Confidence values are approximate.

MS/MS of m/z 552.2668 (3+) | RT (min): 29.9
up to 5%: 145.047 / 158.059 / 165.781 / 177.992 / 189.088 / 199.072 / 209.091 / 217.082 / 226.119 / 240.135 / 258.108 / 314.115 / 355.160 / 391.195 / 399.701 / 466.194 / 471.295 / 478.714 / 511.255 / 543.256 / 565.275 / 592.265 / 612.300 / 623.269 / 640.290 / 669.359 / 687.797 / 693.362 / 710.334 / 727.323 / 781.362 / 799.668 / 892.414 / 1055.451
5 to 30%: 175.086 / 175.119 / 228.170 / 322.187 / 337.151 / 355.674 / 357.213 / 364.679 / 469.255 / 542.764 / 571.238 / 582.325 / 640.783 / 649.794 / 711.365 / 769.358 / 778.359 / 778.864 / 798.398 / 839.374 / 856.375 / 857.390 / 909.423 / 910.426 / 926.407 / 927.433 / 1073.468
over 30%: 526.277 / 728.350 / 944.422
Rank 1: VKEPQESEW(ox)GFFR (90%)
Mods: oxidation on W9
Molecular formula: C76H107N19O23
Mass error: -0.1 ppm
Matched intensity: 79%
Cleavages seen: 11 of 12
Peak annotations: y1 175.119; internal ES-CO 189.088; internal ES-H2O 199.072; internal ES 217.082; internal PQ 226.119; b2 228.170; internal QE 258.108; y2 322.187; internal EPQ-H2O 337.151; internal EPQ 355.160; b3 357.213; y5^2+ 364.679; b7^2+ 399.701; y3 469.255; y4 526.277; internal PQESE 571.238; b5 582.325; y9-H2O^2+ 592.265; y10-H2O^2+ 640.783; y10^2+ 649.794; b6-H2O 693.362; b6 711.365; y5 728.350; y12-H2O^2+ 769.358; y12^2+ 778.359; y12^2+ iso1 778.864; b7 798.398; y6-H2O 839.374; y6 857.390; b8-H2O 909.423; b8-H2O iso1 910.426; y7-H2O 926.407; b8 927.433; y7 944.422; y8-H2O 1055.451; y8 1073.468

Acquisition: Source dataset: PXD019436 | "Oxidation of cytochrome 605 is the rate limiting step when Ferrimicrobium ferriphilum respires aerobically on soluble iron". This one is from Ferrimicrobium acidiphilum DSM 19497. Experimental condition: strain: DSM 19497; material: cells. Digest: trypsin. Fragment spectra were generated by HCD and measured on Orbitrap Fusion.